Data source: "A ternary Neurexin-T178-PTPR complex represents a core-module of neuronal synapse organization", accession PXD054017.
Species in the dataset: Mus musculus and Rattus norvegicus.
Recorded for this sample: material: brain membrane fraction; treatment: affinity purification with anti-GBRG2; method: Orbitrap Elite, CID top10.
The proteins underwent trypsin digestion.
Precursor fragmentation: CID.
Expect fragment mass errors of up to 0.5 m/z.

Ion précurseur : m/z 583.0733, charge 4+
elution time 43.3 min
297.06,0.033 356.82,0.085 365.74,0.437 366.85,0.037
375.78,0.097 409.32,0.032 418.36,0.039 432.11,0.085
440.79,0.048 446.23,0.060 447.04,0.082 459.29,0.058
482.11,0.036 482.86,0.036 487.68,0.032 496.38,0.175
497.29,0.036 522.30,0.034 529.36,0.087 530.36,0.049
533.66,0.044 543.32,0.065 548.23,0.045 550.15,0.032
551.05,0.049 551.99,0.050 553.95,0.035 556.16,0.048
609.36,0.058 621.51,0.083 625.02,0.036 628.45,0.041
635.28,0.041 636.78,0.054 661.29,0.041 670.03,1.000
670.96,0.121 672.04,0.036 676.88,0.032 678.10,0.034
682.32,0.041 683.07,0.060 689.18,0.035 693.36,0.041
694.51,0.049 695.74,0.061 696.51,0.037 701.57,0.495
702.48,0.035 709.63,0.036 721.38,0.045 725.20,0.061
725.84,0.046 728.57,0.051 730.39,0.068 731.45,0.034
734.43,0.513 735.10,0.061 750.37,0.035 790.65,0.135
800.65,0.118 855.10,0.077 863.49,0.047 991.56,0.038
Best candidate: KVAAGH[Carbamidomethyl]ELQPLAIVDQRPSSR
Probability: 35%
Next best: K[Carbamidomethyl]VAAGHELQPLAIVDQRPSSR 15%; [Carbamidomethyl]-KVAAGHELQPLAIVDQRPSSR 10%; KVAAGHE[Carbamidomethyl]LQPLAIVDQRPSSR 5%; none of these 35%
Observed mass: 2328.264 Da
Marked peaks, assuming the first: {"y6++": 365.74, "b7++": 375.78, "b8++": 432.11, "y4": 446.23, "y12+++": 447.04, "b9++": 496.38, "y9++": 529.36, "y11++ or b6": 621.51, "y12++": 670.03, "y19+++": 701.57, "y6": 730.39, "y6 isotope": 731.45, "b7": 750.37, "y14++": 790.65, "b15++": 800.65, "b8": 863.49, "b9": 991.56}